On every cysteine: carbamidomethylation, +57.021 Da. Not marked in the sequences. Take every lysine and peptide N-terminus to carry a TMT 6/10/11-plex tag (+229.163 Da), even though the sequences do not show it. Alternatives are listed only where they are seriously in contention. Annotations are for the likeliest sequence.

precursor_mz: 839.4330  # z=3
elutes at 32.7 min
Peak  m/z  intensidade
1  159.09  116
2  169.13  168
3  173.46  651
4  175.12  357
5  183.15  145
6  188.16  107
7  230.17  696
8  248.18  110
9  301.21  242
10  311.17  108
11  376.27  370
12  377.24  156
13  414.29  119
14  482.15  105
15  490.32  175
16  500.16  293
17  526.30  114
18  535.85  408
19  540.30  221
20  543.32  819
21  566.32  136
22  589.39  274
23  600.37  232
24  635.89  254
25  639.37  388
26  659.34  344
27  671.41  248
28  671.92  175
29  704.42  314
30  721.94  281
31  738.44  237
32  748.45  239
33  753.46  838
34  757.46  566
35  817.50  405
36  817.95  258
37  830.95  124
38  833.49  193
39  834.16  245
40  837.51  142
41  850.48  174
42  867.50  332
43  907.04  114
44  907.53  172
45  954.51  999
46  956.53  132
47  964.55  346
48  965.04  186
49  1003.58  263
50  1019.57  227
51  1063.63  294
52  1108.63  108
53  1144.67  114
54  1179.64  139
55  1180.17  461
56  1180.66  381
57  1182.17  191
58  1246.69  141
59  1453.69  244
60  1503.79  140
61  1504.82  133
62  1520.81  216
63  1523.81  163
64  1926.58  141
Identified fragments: y(1) 175.12; y(5) 543.32; y(7) 753.46; y(8) 867.50; y(10) 1063.63; b(1) 377.24; b(2) 540.30; b(3) 639.37; b(4) 738.44; b(6) 954.51; y(5)-17 526.30; y(8)-17 850.48; PGDDD internal 500.16; cleaved tag 230.17
Putative peptide: FYVVTDPGDDDPVNPIPGTLR, 0.99
Modifications: only the fixed ones | Mass error: -1.0 ppm | Backbone bonds with an ion: 10 of 20 | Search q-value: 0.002 | Neutral mass: 2515.277 Da | Residues the ladder does not order: T5-D6, P7-D11, P12-V13, P15-I16, P17-L20

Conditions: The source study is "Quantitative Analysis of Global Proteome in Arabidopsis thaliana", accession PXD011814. The specimen is from Arabidopsis thaliana. Quantitative proteomics of Arabidopsis thaliana seedlings comparing the gr1 mutant with wild type. Samples were TMT 6-plex labelled, pooled and fractionated by high pH reverse-phase HPLC, so each run is one fraction of the mixed sample. Recorded for this sample: material: seedling. The digest was prepared with trypsin. The fragmentation method was HCD, and the measurements were made on Q Exactive.